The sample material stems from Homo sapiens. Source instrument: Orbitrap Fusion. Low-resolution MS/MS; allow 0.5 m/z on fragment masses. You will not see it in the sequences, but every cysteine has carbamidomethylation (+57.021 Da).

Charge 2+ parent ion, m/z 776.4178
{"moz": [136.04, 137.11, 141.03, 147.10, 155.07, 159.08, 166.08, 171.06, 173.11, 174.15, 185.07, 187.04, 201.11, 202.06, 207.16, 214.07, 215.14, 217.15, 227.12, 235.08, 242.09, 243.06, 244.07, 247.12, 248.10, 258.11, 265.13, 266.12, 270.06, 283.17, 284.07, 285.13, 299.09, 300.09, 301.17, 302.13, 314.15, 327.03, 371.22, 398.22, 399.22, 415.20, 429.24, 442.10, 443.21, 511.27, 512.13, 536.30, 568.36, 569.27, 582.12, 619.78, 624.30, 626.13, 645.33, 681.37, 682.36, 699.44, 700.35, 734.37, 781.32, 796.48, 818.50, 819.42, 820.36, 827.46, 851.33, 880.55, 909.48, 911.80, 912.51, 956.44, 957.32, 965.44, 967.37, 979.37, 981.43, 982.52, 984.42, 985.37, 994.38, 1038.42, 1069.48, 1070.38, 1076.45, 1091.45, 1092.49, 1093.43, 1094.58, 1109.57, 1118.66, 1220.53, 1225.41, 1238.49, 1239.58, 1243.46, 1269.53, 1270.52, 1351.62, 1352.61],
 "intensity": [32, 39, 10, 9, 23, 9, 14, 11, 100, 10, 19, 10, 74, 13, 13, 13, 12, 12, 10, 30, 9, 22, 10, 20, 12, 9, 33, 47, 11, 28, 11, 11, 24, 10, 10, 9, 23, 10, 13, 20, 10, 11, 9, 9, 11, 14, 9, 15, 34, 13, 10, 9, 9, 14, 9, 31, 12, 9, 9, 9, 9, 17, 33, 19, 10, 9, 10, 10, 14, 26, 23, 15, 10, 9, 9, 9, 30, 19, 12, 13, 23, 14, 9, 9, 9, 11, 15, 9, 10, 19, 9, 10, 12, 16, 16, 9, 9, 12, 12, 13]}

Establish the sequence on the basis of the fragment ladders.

Neutral mass 1550.821 Da (precursor m/z 776.4178, 2+).

y ions in order from the C-terminus, measured from water plus a proton (19.018):
y? 155.07: +136.05 = a gap, not read here
y? 283.17: +128.10 = K/Q
y? 398.22: +115.05 = D
y? 511.27: +113.05 = L/I
y? 568.36: +57.09 = G
y? 681.37: +113.01 = L/I
y? 818.50: +137.13 = H
y? 981.43: +162.93 = Y
y? 1109.57: +128.14 = K/Q
y? 1238.49: +128.92 = E
y? 1351.62: +113.13 = L/I
End of the y ladder to MH+: 200.21 = a gap consistent with A + E, or L/I + S, or T + V

We read the b series from the N-terminus, starting from a proton (1.007):
b2 201.11: +200.10 = a gap consistent with A + E, or L/I + S, or T + V
b3 314.15: +113.04 = L/I
b4 443.21: +129.06 = E
b6 734.37: +291.16 = a gap consistent with C(+57.02) + M, or K/Q + Y
b8 984.42: +250.05 = a gap consistent with H + L/I, or S + Y
b? 1269.53: +285.11 = a gap consistent with E + R, or V + W
Spacing between the final b ion and MH+ minus water: 264.29 = a gap consistent with T + Y

What the steps support is <200.10>LE(K/Q)YHLGLD(K/Q)<136.05>; they leave the rest open. L stands for leucine or isoleucine, which have the same mass.

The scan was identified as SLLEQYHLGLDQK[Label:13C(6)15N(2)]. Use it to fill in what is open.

The gap of 200.10 is SL, calculated 200.116.
The gap of 136.05 is K[Label:13C(6)15N(2)], calculated 136.109.
Whole peptide: calculated 1550.818 Da, measured 1550.821.

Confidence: very strong, 99%
Fragment ions:
136.04 → imm Y
137.11 → y1-H2O
155.07 → y1
173.11 → a2
201.11 → b2
265.13 → y2-H2O
266.12 → y2-NH3
283.17 → y2
314.15 → b3
398.22 → y3
415.20 → a4
443.21 → b4
511.27 → y4
568.36 → y5
569.27 → y5 isotope
619.78 → y10²⁺
681.37 → y6
682.36 → y6 isotope
734.37 → b6
818.50 → y7
819.42 → y7 isotope
981.43 → y8
982.52 → y8 isotope
984.42 → b8
1092.49 → y9-NH3
1093.43 → y9-NH3 isotope
1109.57 → y9
1238.49 → y10
1239.58 → y10 isotope
1269.53 → b11
1351.62 → y11